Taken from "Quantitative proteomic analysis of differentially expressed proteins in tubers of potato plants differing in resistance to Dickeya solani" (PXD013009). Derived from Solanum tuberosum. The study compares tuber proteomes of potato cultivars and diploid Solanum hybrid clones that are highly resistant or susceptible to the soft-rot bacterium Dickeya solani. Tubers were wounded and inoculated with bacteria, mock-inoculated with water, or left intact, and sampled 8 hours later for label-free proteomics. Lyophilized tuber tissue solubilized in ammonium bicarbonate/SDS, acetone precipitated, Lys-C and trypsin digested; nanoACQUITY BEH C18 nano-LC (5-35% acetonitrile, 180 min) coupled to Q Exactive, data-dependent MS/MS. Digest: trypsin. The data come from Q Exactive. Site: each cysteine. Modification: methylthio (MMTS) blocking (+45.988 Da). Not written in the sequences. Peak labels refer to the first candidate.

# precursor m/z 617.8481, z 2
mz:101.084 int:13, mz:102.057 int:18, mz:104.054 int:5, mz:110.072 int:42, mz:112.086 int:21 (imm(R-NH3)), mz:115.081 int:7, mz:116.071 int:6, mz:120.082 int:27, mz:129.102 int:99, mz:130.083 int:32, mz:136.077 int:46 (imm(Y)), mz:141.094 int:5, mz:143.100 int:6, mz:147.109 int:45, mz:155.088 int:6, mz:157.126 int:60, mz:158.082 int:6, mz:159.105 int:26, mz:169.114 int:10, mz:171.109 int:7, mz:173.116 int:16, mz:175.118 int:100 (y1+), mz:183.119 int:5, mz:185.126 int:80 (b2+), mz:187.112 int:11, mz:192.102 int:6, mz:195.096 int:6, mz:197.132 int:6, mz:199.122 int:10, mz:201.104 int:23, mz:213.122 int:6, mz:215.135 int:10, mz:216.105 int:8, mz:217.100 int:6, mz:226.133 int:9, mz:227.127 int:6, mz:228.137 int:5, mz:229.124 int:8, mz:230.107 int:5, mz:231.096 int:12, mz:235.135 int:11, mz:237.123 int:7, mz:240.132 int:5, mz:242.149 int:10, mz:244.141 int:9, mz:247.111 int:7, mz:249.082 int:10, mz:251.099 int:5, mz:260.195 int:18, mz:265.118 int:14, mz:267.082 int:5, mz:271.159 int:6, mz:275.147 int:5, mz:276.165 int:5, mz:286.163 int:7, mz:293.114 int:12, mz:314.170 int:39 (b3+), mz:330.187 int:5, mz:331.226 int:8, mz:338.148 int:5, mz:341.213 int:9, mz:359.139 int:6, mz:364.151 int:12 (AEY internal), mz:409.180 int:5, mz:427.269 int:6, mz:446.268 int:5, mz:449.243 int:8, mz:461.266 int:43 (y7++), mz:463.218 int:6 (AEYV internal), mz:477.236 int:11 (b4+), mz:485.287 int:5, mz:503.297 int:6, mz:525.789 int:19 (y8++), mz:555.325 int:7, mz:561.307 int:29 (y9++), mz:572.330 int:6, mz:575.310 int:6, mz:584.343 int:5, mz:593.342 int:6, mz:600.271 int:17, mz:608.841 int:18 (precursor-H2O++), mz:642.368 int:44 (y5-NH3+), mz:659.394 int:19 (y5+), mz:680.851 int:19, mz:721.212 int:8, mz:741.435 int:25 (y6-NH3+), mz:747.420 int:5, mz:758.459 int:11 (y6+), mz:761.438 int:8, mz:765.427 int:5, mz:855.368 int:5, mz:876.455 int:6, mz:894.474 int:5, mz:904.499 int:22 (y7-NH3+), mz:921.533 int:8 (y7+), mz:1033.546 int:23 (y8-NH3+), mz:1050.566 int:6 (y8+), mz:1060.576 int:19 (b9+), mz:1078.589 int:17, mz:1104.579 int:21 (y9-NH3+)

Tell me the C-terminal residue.
R, arginine.

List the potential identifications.
* IAEYVSQLRR: 0.99

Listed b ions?
b2, b3, b4 and b9.